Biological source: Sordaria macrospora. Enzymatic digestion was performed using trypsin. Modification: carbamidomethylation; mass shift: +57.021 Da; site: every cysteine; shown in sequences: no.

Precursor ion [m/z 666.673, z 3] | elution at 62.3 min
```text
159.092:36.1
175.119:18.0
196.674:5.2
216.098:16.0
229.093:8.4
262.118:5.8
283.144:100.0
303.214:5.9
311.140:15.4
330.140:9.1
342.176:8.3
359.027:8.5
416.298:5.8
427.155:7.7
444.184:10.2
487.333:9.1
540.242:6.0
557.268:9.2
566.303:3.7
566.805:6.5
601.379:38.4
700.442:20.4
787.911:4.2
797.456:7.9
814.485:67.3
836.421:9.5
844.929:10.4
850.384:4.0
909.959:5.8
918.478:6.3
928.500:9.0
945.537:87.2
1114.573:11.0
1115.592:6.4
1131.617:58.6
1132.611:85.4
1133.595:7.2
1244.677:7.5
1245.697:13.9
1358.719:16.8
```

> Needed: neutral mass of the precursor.
Taking the proton mass 1.00728 off the m/z and then multiplying by 3 gives 1996.997 Da.

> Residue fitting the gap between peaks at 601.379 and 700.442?
The gap equals 99.063 and corresponds to valine (V), which has a residue mass of 99.068.

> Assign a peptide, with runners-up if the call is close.
1. YFNTNNIWMNVNAIKR - 99%

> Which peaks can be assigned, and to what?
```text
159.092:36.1 [imm. W]
175.119:18.0 [y1]
196.674:5.2 [unknown]
216.098:16.0 [NT internal]
229.093:8.4 [NN internal]
262.118:5.8 [FN internal]
283.144:100.0 [a2]
303.214:5.9 [y2]
311.140:15.4 [b2]
330.140:9.1 [NTN internal]
342.176:8.3 [NNI internal]
359.027:8.5 [unknown]
416.298:5.8 [y3]
427.155:7.7 [unknown]
444.184:10.2 [NTNN internal]
487.333:9.1 [y4]
540.242:6.0 [unknown]
557.268:9.2 [unknown]
566.303:3.7 [y9++]
566.805:6.5 [unknown]
601.379:38.4 [y5]
700.442:20.4 [y6]
787.911:4.2 [unknown]
797.456:7.9 [y7-NH3]
814.485:67.3 [y7]
836.421:9.5 [unknown]
844.929:10.4 [unknown]
850.384:4.0 [b7-NH3]
909.959:5.8 [unknown]
918.478:6.3 [unknown]
928.500:9.0 [y8-NH3]
945.537:87.2 [y8]
1114.573:11.0 [y9-NH3]
1115.592:6.4 [unknown]
1131.617:58.6 [y9]
1132.611:85.4 [unknown]
1133.595:7.2 [unknown]
1244.677:7.5 [y10]
1245.697:13.9 [unknown]
1358.719:16.8 [y11]
```

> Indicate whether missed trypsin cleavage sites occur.
Cleavage was missed after K15, for a total of 1.

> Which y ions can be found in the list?
y1, y2, y3, y4, y5, y6, y7, y8, y9, y10 and y11.